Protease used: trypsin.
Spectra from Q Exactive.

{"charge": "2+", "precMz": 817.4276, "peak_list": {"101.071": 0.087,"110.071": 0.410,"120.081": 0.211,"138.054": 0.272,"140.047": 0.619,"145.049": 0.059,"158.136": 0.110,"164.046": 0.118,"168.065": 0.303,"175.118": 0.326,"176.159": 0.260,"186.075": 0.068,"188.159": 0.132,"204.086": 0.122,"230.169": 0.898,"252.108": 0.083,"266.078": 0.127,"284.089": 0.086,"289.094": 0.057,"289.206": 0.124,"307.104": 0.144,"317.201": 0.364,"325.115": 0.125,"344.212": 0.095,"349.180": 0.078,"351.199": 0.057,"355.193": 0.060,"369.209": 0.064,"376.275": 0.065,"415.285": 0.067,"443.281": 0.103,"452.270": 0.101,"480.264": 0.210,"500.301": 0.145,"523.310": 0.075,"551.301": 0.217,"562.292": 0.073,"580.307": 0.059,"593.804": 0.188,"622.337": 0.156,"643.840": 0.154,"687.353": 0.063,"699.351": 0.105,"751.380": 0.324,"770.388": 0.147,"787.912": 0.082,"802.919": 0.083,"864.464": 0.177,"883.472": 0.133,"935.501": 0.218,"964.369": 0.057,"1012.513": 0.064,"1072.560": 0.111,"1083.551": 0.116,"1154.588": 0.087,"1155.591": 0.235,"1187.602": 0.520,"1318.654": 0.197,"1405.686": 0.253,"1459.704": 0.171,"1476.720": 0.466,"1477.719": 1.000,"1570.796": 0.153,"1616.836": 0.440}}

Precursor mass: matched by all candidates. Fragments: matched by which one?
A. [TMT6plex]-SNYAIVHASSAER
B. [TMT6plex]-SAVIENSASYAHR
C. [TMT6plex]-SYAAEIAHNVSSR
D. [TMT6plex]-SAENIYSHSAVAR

Option C, [TMT6plex]-SYAAEIAHNVSSR.

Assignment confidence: near certain
Annotation:
110.071,imm(H)
175.118,y1
230.169,cleaved tag
289.206,a1
317.201,b1
349.180,y3
452.270,a2
480.264,b2
523.310,a3
551.301,b3
562.292,y5
593.804,b9 2+
622.337,b4
699.351,y6
751.380,b5
770.388,y7
864.464,b6
883.472,y8
935.501,b7
1012.513,y9
1072.560,b8
1083.551,y10
1154.588,y11